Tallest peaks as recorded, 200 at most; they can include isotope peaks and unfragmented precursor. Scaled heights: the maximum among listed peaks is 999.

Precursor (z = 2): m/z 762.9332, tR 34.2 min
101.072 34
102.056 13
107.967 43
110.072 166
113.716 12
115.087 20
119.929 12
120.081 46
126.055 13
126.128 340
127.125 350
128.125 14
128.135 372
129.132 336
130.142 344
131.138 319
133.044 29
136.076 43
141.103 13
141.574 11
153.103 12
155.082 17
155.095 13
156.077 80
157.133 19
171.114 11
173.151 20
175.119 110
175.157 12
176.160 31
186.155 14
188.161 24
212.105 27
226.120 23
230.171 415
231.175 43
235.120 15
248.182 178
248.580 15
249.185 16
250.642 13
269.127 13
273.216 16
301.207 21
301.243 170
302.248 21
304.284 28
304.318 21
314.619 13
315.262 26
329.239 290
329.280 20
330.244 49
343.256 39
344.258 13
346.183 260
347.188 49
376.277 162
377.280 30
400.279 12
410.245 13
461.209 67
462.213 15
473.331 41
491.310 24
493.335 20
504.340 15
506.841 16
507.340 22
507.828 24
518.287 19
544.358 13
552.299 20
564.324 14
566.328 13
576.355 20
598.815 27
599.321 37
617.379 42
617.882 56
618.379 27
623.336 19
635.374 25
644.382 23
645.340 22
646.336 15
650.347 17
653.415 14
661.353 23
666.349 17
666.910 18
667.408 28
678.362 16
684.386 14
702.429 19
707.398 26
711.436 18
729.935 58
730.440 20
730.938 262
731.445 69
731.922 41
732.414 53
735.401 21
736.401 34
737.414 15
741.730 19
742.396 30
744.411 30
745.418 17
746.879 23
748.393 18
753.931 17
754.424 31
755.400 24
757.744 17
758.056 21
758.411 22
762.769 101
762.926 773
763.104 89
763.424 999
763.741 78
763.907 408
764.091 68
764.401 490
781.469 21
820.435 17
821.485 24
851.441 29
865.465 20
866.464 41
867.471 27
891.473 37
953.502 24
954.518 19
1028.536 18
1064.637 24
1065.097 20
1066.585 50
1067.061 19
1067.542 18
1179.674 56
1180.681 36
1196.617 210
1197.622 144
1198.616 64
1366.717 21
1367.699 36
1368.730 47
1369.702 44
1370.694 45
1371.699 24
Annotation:
y1 175.119
y3 346.183
y4 461.209
y6 645.340
y7 744.411
y8 891.473
y9 1028.536
y11 1196.617
y11²⁺ 598.815
b1 329.239
b5 781.469
b8 1064.637
b9 1179.674
a1 301.243
parent-H2O²⁺ 753.931
parent-NH3²⁺ 754.424
parent²⁺ 762.926
int(PAHFV) 552.299
int(PAHFVA) 623.336
imm H 110.072
imm F 120.081
cleaved tag 230.171
tag reporter 126.128
tag reporter 127.125
tag reporter 128.125
tag reporter 128.135
tag reporter 129.132
tag reporter 130.142
tag reporter 131.138
cleaved tag isotope 231.175
a1 isotope 302.248
b1 isotope 330.244
y3 isotope 347.188
y4 isotope 462.213
y11²⁺ isotope 599.321
y7 isotope 745.418
parent²⁺ isotope 763.424
b9 isotope 1180.681
y11 isotope 1197.622
y11 2nd isotope 1198.616
Shortlist:
1. (tmt)-VPAHFVALN(deam)GNR (almost certain)
PTMs: a TMT 6/10/11-plex tag on the N-terminus and deamidation on N9 | Formula: C66[13C]4H110N19[15N]O18 | Cleavages seen: 8 of 11 | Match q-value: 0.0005 | Order not shown by the fragments: P2-A3, A7-L8, G10-N11

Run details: Source species: Rattus norvegicus. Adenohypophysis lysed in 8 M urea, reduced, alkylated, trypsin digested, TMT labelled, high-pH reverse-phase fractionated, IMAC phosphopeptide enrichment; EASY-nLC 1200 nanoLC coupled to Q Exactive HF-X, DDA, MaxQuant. Sample details: material: adenohypophysis; multiplexed conditions: negative control and GnRH (gonadorelin) treated. The proteins had been digested by trypsin. Note that fragmentation was by HCD.